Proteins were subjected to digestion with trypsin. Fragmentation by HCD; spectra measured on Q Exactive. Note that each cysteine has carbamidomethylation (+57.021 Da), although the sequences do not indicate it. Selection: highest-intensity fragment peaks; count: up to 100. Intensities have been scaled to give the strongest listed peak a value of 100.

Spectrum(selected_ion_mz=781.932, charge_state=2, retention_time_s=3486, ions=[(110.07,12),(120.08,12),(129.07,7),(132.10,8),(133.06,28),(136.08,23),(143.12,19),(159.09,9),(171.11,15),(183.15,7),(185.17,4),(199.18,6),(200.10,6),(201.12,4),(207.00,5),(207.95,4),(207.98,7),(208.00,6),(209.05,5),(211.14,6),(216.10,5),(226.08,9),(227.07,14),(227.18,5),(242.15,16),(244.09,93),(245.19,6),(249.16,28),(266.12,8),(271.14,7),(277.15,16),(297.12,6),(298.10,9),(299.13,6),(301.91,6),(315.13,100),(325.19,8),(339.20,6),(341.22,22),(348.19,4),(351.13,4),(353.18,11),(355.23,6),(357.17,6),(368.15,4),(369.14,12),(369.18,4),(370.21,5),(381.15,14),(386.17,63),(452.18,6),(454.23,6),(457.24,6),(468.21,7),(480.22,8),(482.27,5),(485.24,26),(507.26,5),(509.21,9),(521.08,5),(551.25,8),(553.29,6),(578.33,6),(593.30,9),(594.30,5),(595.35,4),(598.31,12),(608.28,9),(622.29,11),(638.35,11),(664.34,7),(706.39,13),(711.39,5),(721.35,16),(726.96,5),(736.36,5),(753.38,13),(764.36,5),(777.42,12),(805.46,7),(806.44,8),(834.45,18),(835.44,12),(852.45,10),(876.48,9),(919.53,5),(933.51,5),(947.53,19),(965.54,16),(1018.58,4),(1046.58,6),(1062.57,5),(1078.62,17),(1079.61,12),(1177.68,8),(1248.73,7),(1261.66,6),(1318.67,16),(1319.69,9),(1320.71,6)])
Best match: DQAAVLLVDHQAGLL, probability 0.99
Formula: C69H115N19O22
Intensity explained: 59%
Bonds covered: 12 of 14
Neutral mass: 1561.849 Da
Cleavage: one end was not made by the enzyme
Peaks accounted for: 132.10 is y(1) | 245.19 is y(2) | 638.35 is y(6) | 753.38 is y(7) | 852.45 is y(8) | 965.54 is y(9) | 1078.62 is y(10) | 1177.68 is y(11) | 1248.73 is y(12) | 244.09 is b(2) | 315.13 is b(3) | 386.17 is b(4) | 485.24 is b(5) | 598.31 is b(6) | 711.39 is b(7) | 1062.57 is b(10) | 1261.66 is b(12) | 1318.67 is b(13) | 227.18 is y(2)-H2O | 355.23 is y(4)-H2O | 736.36 is y(7)-NH3 | 834.45 is y(8)-H2O | 835.44 is y(8)-NH3 | 947.53 is y(9)-H2O | 226.08 is b(2)-H2O | 227.07 is b(2)-NH3 | 297.12 is b(3)-H2O | 298.10 is b(3)-NH3 | 368.15 is b(4)-H2O | 369.14 is b(4)-NH3 | 468.21 is b(5)-NH3 | 216.10 is a(2) | 457.24 is a(5) | 129.07 is internal AG | 143.12 is internal AV-CO | 171.11 is internal AV | 200.10 is internal QA | 242.15 is internal AAV | 266.12 is internal HQ | 271.14 is internal QAA | 370.21 is internal QAAV | 381.15 is internal DHQ | 480.22 is internal VDHQ | 110.07 is Imm-H